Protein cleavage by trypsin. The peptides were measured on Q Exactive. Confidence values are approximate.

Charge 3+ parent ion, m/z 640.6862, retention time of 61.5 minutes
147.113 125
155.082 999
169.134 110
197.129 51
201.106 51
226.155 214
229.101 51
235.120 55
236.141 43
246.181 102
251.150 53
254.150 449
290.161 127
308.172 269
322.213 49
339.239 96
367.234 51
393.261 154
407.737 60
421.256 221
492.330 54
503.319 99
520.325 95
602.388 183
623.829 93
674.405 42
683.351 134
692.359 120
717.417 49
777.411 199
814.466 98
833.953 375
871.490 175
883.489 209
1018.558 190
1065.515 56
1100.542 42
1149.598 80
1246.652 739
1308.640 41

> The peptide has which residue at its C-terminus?
K (lysine).

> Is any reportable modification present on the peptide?
The answer is no.

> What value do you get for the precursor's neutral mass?
The m/z less the proton mass (1.00728), all multiplied by 3, is 1919.037 Da.

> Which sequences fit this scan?
#1 GPVLGLHPMFGPDVGSLVK (confidence 99%)

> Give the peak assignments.
147.113	y1
155.082	b2
169.134	internal PV-CO
197.129	internal PV
201.106	internal PM-CO
226.155	a3
229.101	internal PM
235.120	internal HP
236.141	b3-H2O
246.181	y2
251.150	internal LH
254.150	b3
308.172	internal GLH
339.239	a4
367.234	b4
407.737	y8^2
421.256	internal LGLH
503.319	y5
602.388	y6
623.829	y12^2
674.405	b7
683.351	y13-H2O^2
692.359	y13^2
717.417	y7
777.411	y15^2
814.466	y8
833.953	y16^2
871.490	y9
883.489	y17^2
1018.558	y10
1149.598	y11
1246.652	y12

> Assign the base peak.
The signal at m/z 155.082 is annotated b2: the first 2 residues (GP), charge 1+.

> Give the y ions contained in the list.
y1, y2, y5, y6, y7, y8, y9, y10, y11, y12, y13, y15, y16 and y17.

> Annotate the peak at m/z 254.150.
The ion at m/z 254.150 is b3, corresponding to the first 3 residues (GPV), charge 1+.

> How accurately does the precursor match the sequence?
Theoretical m/z 640.6852; mass error +1.5 ppm.